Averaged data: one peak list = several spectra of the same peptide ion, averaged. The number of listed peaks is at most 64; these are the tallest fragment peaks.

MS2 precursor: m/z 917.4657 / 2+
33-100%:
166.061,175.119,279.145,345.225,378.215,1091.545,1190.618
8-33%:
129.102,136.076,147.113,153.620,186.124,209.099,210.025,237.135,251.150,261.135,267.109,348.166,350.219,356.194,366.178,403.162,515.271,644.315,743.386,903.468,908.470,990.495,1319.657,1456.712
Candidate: [Formyl]-HLVHEVTSPQAFDGLR
Match confidence: very high, 99%
Alternatives: none close
Modifications: formylation on the N-terminus; Chemical formula: C81H124N24O25; Explained intensity: 81%; Bond coverage: 10 of 15; From protein: 3-isopropylmalate dehydratase large subunit (leuC, P0A6A6); Location: 30-45; Protein's organism: Escherichia coli; Residues the ladder does not order: P9-D13, G14-L15
Fragment ions:
* 166.061 = b1
* 175.119 = y1
* 237.135 = internal-VH
* 251.150 = a2
* 261.135 = b2-H2O
* 267.109 = internal-HE
* 279.145 = b2
* 345.225 = y3
* 348.166 = internal-VHE-H2O
* 350.219 = a3
* 366.178 = internal-VHE
* 378.215 = b3
* 515.271 = b4
* 644.315 = b5
* 743.386 = b6
* 903.468 = y8
* 990.495 = y9
* 1091.545 = y10
* 1190.618 = y11
* 1319.657 = y12
* 1456.712 = y13

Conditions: Sample species: Escherichia coli. For these spectra the fragmentation method was HCD.